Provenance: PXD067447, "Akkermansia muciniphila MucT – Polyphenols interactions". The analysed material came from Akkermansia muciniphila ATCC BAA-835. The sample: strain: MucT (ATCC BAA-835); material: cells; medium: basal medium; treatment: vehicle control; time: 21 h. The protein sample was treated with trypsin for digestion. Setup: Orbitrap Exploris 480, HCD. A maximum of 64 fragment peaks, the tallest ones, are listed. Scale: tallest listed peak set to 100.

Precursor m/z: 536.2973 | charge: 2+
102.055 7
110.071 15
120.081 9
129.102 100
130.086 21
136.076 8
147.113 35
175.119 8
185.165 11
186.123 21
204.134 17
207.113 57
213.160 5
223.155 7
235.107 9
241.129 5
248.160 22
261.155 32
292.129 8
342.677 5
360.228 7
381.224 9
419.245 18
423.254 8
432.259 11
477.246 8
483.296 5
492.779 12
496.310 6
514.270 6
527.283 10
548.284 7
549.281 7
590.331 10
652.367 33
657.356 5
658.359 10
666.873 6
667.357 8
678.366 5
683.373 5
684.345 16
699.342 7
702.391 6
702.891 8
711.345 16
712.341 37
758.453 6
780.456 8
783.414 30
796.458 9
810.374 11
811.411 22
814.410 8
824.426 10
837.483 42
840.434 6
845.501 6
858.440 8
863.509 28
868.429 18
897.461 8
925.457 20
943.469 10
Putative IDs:
1. SFGKGAYITK, probability 99%
Calculated monoisotopic mass: 1070.5760 Da; Mass error: +3.7 ppm; Matched intensity: 45%; Backbone bonds with an ion: 9 of 9; Order taken from the database: none
Fragment annotation: 120.081 imm. F, 129.102 y1-H2O, 130.086 y1-NH3, 136.076 imm. Y, 147.113 y1, 207.113 a2, 235.107 b2, 248.160 y2, 292.129 b3, 419.245 y8++, 477.246 b5, 492.779 y9++, 548.284 b6, 652.367 y6, 711.345 b7, 780.456 y7, 824.426 b8, 837.483 y8